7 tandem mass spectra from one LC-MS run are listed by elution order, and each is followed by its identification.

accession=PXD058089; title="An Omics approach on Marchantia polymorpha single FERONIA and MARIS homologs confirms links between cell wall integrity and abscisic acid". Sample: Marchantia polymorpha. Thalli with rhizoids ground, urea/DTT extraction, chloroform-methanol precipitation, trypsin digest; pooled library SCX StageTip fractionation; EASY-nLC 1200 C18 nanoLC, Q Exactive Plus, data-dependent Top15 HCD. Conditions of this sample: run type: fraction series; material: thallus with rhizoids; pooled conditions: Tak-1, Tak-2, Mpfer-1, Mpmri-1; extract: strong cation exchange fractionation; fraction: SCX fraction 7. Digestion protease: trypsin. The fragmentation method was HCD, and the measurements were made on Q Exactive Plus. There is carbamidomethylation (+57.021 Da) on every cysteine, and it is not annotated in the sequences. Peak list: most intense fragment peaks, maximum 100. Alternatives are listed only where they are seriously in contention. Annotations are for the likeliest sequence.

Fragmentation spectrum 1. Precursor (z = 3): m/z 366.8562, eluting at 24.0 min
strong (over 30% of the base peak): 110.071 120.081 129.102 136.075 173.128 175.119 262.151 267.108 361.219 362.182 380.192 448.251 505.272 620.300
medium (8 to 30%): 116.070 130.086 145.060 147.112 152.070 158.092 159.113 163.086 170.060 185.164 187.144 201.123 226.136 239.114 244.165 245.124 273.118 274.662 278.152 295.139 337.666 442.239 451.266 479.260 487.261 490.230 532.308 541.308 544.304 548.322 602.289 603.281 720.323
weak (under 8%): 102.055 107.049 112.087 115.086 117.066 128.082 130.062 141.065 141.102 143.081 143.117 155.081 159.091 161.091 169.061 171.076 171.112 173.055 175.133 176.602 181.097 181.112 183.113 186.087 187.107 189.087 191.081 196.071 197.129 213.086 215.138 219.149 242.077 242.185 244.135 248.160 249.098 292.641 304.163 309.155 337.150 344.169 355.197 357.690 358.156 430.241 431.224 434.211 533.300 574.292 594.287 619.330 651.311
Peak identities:
| m/z | ion |
|---|---|
| 175.119 | y1 +R |
| 262.151 | y2 +S |
| 361.219 | y3 +V |
| 181.112 | y3^2 |
| 448.251 | y4 +S |
| 505.272 | y5 +G |
| 620.300 | y6 +N[Deamidated] |
| 267.108 | b2 +HE |
| 380.192 | b3 +L |
| 479.260 | b4 +V |
| 594.287 | b5 +N[Deamidated] |
| 651.311 | b6 +G |
| 158.092 | y1-NH3 |
| 245.124 | y2-NH3 |
| 430.241 | y4-H2O |
| 431.224 | y4-NH3 |
| 487.261 | y5-H2O |
| 244.135 | y5-H2O^2 |
| 602.289 | y6-H2O |
| 249.098 | b2-H2O |
| 362.182 | b3-H2O |
| 720.323 | b7-H2O |
| 239.114 | a2 |
| 451.266 | a4 |
| 117.066 | internal-GS-CO |
| 145.060 | internal-GS |
| 159.113 | internal-SV-CO |
| 173.055 | internal-N[Deamidated]G |
| 187.107 | internal-SV |
| 102.055 | immonium E |
| 110.071 | immonium H |
| 112.087 | immonium R-NH3 |
Top candidate: HELVN[Deamidated]GSVSR (almost certain, 99%)

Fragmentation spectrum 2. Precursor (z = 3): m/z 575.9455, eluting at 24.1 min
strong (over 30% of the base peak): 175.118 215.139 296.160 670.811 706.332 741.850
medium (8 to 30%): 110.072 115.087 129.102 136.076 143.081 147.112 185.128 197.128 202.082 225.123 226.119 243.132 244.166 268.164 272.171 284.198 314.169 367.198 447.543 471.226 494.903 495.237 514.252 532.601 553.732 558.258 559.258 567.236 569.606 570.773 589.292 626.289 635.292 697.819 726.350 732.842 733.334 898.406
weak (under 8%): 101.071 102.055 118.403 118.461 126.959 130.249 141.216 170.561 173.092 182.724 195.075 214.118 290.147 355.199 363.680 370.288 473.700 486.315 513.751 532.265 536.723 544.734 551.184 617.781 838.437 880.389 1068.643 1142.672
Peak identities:
| m/z | ion |
|---|---|
| 175.118 | y1 +R |
| 290.147 | y2 +D |
| 532.265 | y4 +EI |
| 589.292 | y5 +G |
| 726.350 | y6 +H |
| 363.680 | y6^2 |
| 898.406 | y8 +GD |
| 513.751 | y9^2 +K |
| 570.773 | y10^2 +N |
| 635.292 | y11^2 +E |
| 670.811 | y12^2 +A |
| 706.332 | y13^2 +A |
| 471.226 | y13^3 |
| 741.850 | y14^2 +A |
| 494.903 | y14^3 |
| 243.132 | b2 +EL |
| 314.169 | b3 +A |
| 880.389 | y8-H2O |
| 626.289 | y11-H2O^2 |
| 697.819 | y13-NH3^2 |
| 732.842 | y14-H2O^2 |
| 733.334 | y14-NH3^2 |
| 225.123 | b2-H2O |
| 296.160 | b3-H2O |
| 367.198 | b4-H2O |
| 102.055 | a1 |
| 215.139 | a2 |
| 569.606 | parent-H2O^3 |
| 115.087 | internal-AA-CO |
| 143.081 | internal-AA |
| 185.128 | internal-LA |
| 214.118 | internal-AAA |
| 110.072 | immonium H |
| 495.237 | y14^3 13C |
| 514.252 | y9^2 13C |
Top candidate: ELAAAENKGDHGEIDR isolated at M+1 (almost certain, 99%)

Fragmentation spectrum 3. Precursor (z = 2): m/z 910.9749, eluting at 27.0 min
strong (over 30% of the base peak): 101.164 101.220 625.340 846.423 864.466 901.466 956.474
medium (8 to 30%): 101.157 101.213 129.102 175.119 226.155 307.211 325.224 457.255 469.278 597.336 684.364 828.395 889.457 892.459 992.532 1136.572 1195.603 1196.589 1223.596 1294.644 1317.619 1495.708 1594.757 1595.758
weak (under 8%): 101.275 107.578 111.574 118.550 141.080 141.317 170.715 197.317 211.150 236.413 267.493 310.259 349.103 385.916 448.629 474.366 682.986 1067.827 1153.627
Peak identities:
| m/z | ion |
|---|---|
| 175.119 | y1 +R |
| 457.255 | y4 +GPQ |
| 625.340 | y6 +PA |
| 864.466 | y9 +PAA |
| 992.532 | y11 +GA |
| 1136.572 | y13 +GS |
| 1223.596 | y14 +S |
| 1294.644 | y15 +A |
| 1495.708 | y18 +GSG |
| 846.423 | y20^2 +PV |
| 226.155 | b2 +KP |
| 325.224 | b3 +V |
| 469.278 | b5 +GS |
| 597.336 | b7 +GA |
| 684.364 | b8 +S |
| 956.474 | b12 |
| 1195.603 | b15 +PAA |
| 307.211 | b3-H2O |
| 901.466 | parent-H2O^2 |
Top candidate: KPVGSGASGSGAPAAPAGPQR isolated at M+1 (almost certain, 99%)

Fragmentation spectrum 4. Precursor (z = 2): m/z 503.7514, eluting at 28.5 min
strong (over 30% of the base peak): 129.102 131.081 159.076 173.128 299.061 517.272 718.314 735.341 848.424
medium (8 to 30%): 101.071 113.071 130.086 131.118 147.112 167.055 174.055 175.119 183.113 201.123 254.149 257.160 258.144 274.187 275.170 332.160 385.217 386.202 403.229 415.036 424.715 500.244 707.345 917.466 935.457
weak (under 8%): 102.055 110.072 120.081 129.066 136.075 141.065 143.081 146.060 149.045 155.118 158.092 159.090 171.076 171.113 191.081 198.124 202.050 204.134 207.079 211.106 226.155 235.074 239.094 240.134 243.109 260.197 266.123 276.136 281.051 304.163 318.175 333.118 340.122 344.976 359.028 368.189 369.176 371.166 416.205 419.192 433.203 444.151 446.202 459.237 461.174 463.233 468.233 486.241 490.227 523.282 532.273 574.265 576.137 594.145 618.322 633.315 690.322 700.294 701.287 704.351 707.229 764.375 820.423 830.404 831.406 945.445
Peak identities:
| m/z | ion |
|---|---|
| 147.112 | y1 +K |
| 275.170 | y2 +Q |
| 403.229 | y3 +Q |
| 517.272 | y4 +N |
| 735.341 | y5 +W[Dioxidation] |
| 848.424 | y6 +I |
| 424.715 | y6^2 |
| 935.457 | y7 +S |
| 468.233 | y7^2 |
| 159.076 | b2 +AS |
| 490.227 | b4 +IW[Dioxidation] |
| 129.102 | y1-H2O |
| 130.086 | y1-NH3 |
| 257.160 | y2-H2O |
| 258.144 | y2-NH3 |
| 385.217 | y3-H2O |
| 386.202 | y3-NH3 |
| 500.244 | y4-NH3 |
| 718.314 | y5-NH3 |
| 831.406 | y6-NH3 |
| 416.205 | y6-NH3^2 |
| 141.065 | b2-H2O |
| 254.149 | b3-H2O |
| 131.081 | a2 |
| 173.128 | internal-SI-CO |
| 183.113 | internal-SI-H2O |
| 201.123 | internal-SI |
| 243.109 | internal-NQ |
| 304.163 | internal-IW[Dioxidation]-CO |
| 332.160 | internal-IW[Dioxidation] |
| 333.118 | internal-W[Dioxidation]N |
| 371.166 | internal-NQQ |
| 419.192 | internal-SIW[Dioxidation] |
| 446.202 | internal-IW[Dioxidation]N |
| 461.174 | internal-W[Dioxidation]NQ |
| 574.265 | internal-IW[Dioxidation]NQ |
| 101.071 | immonium Q |
| 159.090 | immonium W |
Top candidate: ASIW[Dioxidation]NQQK (highly likely, 90%)

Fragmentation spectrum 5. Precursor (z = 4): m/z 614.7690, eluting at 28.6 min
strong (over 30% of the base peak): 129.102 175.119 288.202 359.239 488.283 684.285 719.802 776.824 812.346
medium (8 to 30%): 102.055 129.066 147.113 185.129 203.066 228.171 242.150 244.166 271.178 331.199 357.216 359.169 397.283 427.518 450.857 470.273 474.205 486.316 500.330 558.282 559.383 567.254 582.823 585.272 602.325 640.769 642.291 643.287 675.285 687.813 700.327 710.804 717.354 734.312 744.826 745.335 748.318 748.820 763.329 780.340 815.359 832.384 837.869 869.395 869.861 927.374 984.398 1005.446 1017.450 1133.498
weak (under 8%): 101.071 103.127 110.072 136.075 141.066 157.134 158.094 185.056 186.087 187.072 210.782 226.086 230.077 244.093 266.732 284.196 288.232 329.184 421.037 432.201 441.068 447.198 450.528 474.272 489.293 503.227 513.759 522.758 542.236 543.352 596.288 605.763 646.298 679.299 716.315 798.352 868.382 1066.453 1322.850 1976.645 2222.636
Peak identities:
| m/z | ion |
|---|---|
| 175.119 | y1 +R |
| 288.202 | y2 +L |
| 359.239 | y3 +A |
| 488.283 | y4 +E |
| 602.325 | y5 +N |
| 717.354 | y6 +D |
| 832.384 | y7 +D |
| 1017.450 | y10 +GGA |
| 203.066 | b2 +SD |
| 359.169 | b3 +R |
| 585.272 | b5 +PE |
| 642.291 | b6 +G |
| 868.382 | b8 +PE |
| 1005.446 | b9 +H |
| 503.227 | b9^2 |
| 1133.498 | b10 +Q |
| 567.254 | b10^2 |
| 640.769 | b11^2 +M[Oxidation] |
| 427.518 | b11^3 |
| 684.285 | b12^2 +S |
| 719.802 | b13^2 +A |
| 748.318 | b14^2 +G |
| 776.824 | b15^2 +G |
| 812.346 | b16^2 +A |
| 869.861 | b17^2 +D |
| 927.374 | b18^2 +D |
| 984.398 | b19^2 +N |
| 158.094 | y1-NH3 |
| 271.178 | y2-NH3 |
| 470.273 | y4-H2O |
| 700.327 | y6-NH3 |
| 815.359 | y7-NH3 |
| 185.056 | b2-H2O |
| 675.285 | b12-H2O^2 |
| 710.804 | b13-H2O^2 |
| 129.066 | internal-AG |
| 157.134 | internal-AL-CO |
| 185.129 | internal-AL |
| 186.087 | internal-AGG |
| 187.072 | internal-EG |
| 230.077 | internal-DN |
| 244.093 | internal-NE |
| 101.071 | immonium Q |
| 102.055 | immonium E |
| 110.072 | immonium H |
| 748.820 | b14^2 13C |
Top candidate: SDRPEGPEHQM[Oxidation]SAGGADDNEALR isolated at M+1 (almost certain, 99%)

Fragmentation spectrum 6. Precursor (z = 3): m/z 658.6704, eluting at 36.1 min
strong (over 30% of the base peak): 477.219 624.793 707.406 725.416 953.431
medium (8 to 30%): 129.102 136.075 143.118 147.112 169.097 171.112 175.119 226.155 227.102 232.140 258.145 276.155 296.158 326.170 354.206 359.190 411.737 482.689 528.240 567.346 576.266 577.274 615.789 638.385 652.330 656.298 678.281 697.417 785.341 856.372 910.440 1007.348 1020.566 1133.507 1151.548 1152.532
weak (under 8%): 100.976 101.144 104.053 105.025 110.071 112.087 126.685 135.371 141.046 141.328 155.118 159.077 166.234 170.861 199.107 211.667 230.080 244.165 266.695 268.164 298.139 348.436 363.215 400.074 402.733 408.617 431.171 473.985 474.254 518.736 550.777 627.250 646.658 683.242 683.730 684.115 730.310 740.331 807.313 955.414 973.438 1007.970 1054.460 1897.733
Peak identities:
| m/z | ion |
|---|---|
| 147.112 | y1 +K |
| 276.155 | y2 +E |
| 528.240 | y4 +HD |
| 656.298 | y5 +Q |
| 785.341 | y6 +E |
| 856.372 | y7 +A |
| 953.431 | y8 +P |
| 477.219 | y8^2 |
| 576.266 | y10^2 +PT |
| 624.793 | y11^2 +P |
| 226.155 | b2 +KP |
| 567.346 | b5 +EVI |
| 638.385 | b6 +A |
| 725.416 | b7 +S |
| 363.215 | b7^2 |
| 411.737 | b8^2 +P |
| 1020.566 | b10 +PT |
| 129.102 | y1-H2O |
| 258.145 | y2-H2O |
| 518.736 | y9-H2O^2 |
| 1133.507 | y10-H2O |
| 615.789 | y11-H2O^2 |
| 169.097 | b3-H2O^2 |
| 707.406 | b7-H2O |
| 354.206 | b7-H2O^2 |
| 402.733 | b8-H2O^2 |
| 652.330 | parent-H2O^3 |
| 159.077 | internal-AS |
| 171.112 | internal-PT-CO |
| 199.107 | internal-PT |
| 227.102 | internal-PE |
| 296.158 | internal-PPT |
| 298.139 | internal-PAE |
| 326.170 | internal-PEV |
| 678.281 | internal-PAEQHD |
| 110.071 | immonium H |
Top candidate: KPEVIASPPTPAEQHDEK isolated at M+1 (almost certain, 99%)

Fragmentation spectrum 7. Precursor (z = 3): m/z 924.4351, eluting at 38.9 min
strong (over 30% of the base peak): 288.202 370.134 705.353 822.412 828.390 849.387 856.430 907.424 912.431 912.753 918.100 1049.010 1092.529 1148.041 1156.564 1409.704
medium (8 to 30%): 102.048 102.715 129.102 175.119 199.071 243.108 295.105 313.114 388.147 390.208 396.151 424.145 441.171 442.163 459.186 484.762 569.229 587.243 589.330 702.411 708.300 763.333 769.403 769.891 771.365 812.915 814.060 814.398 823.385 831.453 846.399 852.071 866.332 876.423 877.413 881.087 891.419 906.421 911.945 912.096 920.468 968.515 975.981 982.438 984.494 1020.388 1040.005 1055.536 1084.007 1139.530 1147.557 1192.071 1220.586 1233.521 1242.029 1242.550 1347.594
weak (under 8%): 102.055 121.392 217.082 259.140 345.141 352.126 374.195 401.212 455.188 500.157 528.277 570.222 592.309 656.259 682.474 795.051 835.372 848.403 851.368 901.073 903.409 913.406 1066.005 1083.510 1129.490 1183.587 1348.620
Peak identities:
| m/z | ion |
|---|---|
| 175.119 | y1 +R |
| 288.202 | y2 +L |
| 589.330 | y5 +TAE |
| 702.411 | y6 +I |
| 831.453 | y7 +E |
| 968.515 | y8 +H |
| 484.762 | y8^2 |
| 1055.536 | y9 +S |
| 528.277 | y9^2 |
| 1183.587 | y10 +Q |
| 592.309 | y10^2 |
| 1409.704 | y12 +PE |
| 705.353 | y12^2 |
| 769.403 | y13^2 +K |
| 812.915 | y14^2 +S |
| 856.430 | y15^2 +S |
| 920.468 | y16^2 +Q |
| 984.494 | y17^2 +Q |
| 1049.010 | y18^2 +E |
| 1092.529 | y19^2 +S |
| 1156.564 | y20^2 +Q |
| 1192.071 | y21^2 +A |
| 1220.586 | y22^2 +G |
| 814.060 | y22^3 |
| 852.071 | y23^3 +N |
| 881.087 | y24^3 +S |
| 217.082 | b2 +ES |
| 388.147 | b4 +NG |
| 459.186 | b5 +A |
| 587.243 | b6 +Q |
| 1242.029 | b23^2 |
| 911.945 | y16-NH3^2 |
| 975.981 | y17-NH3^2 |
| 1040.005 | y18-H2O^2 |
| 1083.510 | y19-H2O^2 |
| 1084.007 | y19-NH3^2 |
| 1147.557 | y20-H2O^2 |
| 1148.041 | y20-NH3^2 |
| 199.071 | b2-H2O |
| 313.114 | b3-H2O |
| 370.134 | b4-H2O |
| 441.171 | b5-H2O |
| 442.163 | b5-NH3 |
| 569.229 | b6-H2O |
| 570.222 | b6-NH3 |
| 656.259 | b7-H2O |
| 102.055 | a1 |
| 918.100 | parent-H2O^3 |
| 243.108 | internal-NGA |
| 345.141 | internal-QSE |
| 814.398 | y22^3 13C |
Top candidate: ESNGAQSEQQSSKPEQSHEITAELR isolated at M+1 (almost certain, 99%)